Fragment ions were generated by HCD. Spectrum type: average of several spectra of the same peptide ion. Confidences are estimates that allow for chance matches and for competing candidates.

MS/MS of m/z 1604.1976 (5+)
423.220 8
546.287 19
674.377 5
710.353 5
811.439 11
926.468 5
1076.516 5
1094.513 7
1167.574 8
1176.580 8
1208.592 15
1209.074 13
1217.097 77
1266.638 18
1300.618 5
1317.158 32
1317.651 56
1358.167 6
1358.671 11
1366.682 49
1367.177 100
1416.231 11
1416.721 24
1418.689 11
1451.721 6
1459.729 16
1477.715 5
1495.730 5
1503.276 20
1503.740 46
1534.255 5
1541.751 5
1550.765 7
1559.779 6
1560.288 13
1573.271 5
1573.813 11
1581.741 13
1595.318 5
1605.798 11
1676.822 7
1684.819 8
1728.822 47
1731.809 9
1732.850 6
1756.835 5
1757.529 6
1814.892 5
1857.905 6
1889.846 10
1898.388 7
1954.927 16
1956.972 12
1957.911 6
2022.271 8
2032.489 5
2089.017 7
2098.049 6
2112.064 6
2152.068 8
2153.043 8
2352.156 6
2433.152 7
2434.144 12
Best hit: STSGGTAALGC(cam)LVKDYFPEPVTVSWN(deam)SGALTSGVHTFPAVLQSSGLYSLSSVVTVPSSSLGTQTYIC(cam)NVNHKPSNTK, 0.65 or STSGGTAALGC(cam)LVKDYFPEPVTVSWNSGALTSGVHTFPAVLQ(deam)SSGLYSLSSVVTVPSSSLGTQTYIC(cam)NVNHKPSNTK, 0.20 or STSGGTAALGC(cam)LVKDYFPEPVTVSWNSGALTSGVHTFPAVLQSSGLYSLSSVVTVPSSSLGTQTYIC(cam)NVN(deam)HKPSNTK, 0.05
The fragments leave the site open.
Ion assignments for the leading candidate: 546.287: y5, 674.377: y6, 811.439: y7, 2433.152: y22, 1217.097: y22++, 1266.638: y23++, 1317.158: y24++, 1366.682: y25++, 1416.231: y26++, 1459.729: y27++, 1503.276: y28++, 1559.779: y29++, 1684.819: y31++, 2352.156: y66+++, 1076.516: b12, 1418.689: b15, 1581.741: b16, 1728.822: b17, 1954.927: b19, 1477.715: b29++, 1534.255: b30++, 2032.489: b40++, 2089.017: b41++, 2153.043: b42++, 1208.592: y22-NH3++, 1358.167: y25-NH3++, 1550.765: y29-H2O++, 1732.850: y32-NH3++, 1167.574: b23-NH3++, 1889.846: b37-H2O++, 423.220: int PEPV, 1209.074: y22-NH3++ isotope, 1317.651: y24++ isotope, 1358.671: y25-NH3++ isotope, 1367.177: y25++ isotope, 1416.721: y26++ isotope, 1560.288: y29++ isotope, 2434.144: y22 isotope